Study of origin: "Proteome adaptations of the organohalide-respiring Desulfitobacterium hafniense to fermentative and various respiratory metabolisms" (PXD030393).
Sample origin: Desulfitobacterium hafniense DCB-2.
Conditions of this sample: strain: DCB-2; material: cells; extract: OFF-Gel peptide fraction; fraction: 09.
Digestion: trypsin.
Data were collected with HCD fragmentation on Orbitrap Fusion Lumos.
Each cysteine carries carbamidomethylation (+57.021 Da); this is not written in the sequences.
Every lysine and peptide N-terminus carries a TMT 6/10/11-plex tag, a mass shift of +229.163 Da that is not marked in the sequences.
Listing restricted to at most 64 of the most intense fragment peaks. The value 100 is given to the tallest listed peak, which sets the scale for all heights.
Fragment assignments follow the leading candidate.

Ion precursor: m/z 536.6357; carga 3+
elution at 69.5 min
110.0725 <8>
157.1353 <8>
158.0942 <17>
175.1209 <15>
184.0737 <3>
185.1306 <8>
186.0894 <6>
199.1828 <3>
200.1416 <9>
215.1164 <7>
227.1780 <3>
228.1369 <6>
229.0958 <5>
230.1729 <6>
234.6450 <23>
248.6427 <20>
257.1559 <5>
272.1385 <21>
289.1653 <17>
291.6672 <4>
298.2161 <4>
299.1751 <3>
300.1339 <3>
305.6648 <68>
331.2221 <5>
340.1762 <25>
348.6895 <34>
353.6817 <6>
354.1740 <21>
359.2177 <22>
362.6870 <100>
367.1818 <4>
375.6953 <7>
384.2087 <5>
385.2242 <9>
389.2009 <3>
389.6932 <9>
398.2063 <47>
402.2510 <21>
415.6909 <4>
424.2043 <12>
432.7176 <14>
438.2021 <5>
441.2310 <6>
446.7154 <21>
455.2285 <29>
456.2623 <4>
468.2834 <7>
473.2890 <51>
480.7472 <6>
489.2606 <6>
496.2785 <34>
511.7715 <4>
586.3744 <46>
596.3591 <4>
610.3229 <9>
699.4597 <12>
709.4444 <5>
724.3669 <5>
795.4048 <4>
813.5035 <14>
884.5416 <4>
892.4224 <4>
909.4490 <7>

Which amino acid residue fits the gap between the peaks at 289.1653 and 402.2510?
The gap is 113.0857, which matches leucine or isoleucine (L/I), residue mass 113.0841.

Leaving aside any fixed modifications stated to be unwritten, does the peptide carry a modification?
No.

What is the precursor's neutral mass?
First m/z − 1.00728, then × 3: 1606.885 Da.

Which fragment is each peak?
  110.0725 imm. H
  157.1353 internal LA-CO
  158.0942 y1-NH3
  175.1209 y1
  185.1306 internal LA
  186.0894 internal NA
  199.1828 internal IL-CO
  200.1416 internal NI-CO
  215.1164 y2-NH3
  227.1780 internal IL
  228.1369 internal NI
  229.0958 internal NN
  230.1729 whole tag
  248.6427 b2++
  272.1385 y3-NH3
  289.1653 y3
  298.2161 internal ILA
  299.1751 internal ANI
  300.1339 internal NNA
  305.6648 b3++
  331.2221 a1
  353.6817 b4-H2O++
  354.1740 b4-NH3++
  359.2177 b1
  362.6870 b4++
  385.2242 y4-NH3
  389.2009 b5-H2O++
  389.6932 b5-NH3++
  398.2063 b5++
  402.2510 y4
  446.7154 b6-NH3++
  455.2285 b6++
  456.2623 y5-NH3
  468.2834 a2
  473.2890 y5
  496.2785 b2
  511.7715 b7++
  586.3744 y6
  610.3229 b3
  699.4597 y7
  724.3669 b4
  795.4048 b5
  813.5035 y8
  884.5416 y9
  892.4224 b6-NH3
  909.4490 b6

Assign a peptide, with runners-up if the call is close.
EHNNANILALGGR
Confidence: 0.99